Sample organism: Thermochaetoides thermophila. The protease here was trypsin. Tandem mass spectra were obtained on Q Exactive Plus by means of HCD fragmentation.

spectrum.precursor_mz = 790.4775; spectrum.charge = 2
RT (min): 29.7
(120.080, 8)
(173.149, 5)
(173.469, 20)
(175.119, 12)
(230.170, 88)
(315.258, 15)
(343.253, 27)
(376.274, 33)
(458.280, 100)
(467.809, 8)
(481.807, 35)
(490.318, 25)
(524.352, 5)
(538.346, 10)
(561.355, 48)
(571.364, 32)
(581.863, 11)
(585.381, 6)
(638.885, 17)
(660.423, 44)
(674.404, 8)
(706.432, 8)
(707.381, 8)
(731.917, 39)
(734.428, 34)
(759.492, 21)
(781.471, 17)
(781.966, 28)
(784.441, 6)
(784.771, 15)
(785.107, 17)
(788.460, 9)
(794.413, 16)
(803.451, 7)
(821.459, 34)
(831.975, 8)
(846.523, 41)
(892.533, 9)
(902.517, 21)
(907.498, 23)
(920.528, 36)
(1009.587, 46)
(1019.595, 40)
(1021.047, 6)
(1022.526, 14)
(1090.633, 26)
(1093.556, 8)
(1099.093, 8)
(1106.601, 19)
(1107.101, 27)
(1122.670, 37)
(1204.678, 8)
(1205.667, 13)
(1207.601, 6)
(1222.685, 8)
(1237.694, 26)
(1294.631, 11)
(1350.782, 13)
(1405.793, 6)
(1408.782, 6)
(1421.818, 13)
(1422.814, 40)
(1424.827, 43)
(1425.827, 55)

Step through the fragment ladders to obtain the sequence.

Neutral precursor mass: 1578.940 Da, from m/z 790.4775 at charge 2+.

Reading from the C-terminal end, the y series starts at water plus a proton (19.018):
y1 376.274: +357.256 = K(+229.16)
y2 490.318: +114.044 = N
y3 561.355: +71.037 = A
y4 660.423: +99.068 = V
y5 759.492: +99.069 = V
y6 846.523: +87.031 = S
y7 1009.587: +163.064 = Y
y8 1122.670: +113.083 = L/I
y9 1237.694: +115.024 = D
Beyond the last y ion, up to the whole peptide (MH+): 342.25 = L/I with the terminal +229.16

b ions in order from the N-terminus, measured from a proton (1.007):
b1 343.253: +342.246 = L/I with the terminal +229.16
b2 458.280: +115.027 = D
b3 571.364: +113.084 = L/I
b4 734.428: +163.064 = Y
b5 821.459: +87.031 = S
b6 920.528: +99.069 = V
b7 1019.595: +99.067 = V
b8 1090.633: +71.038 = A
b9 1204.678: +114.045 = N
Final b -> MH+ less water: 357.26 = K(+229.16)

The peptide matched here is [TMT6plex]-LDIYSVVANK[TMT6plex]; its mass is calculated as 1578.939 Da. Telling L from I takes more than these masses.

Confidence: 0.99
Annotated peaks:
376.27 → y1
490.32 → y2
561.36 → y3
660.42 → y4
759.49 → y5
846.52 → y6
1009.59 → y7
1122.67 → y8
1237.69 → y9
343.25 → b1
458.28 → b2
571.36 → b3
734.43 → b4
821.46 → b5
920.53 → b6
1019.60 → b7
1090.63 → b8
1204.68 → b9
803.45 → b5-H2O
902.52 → b6-H2O
315.26 → a1
706.43 → a4
892.53 → a6
781.47 → precursor-H2O^2+
781.97 → precursor-NH3^2+
230.17 → cleaved tag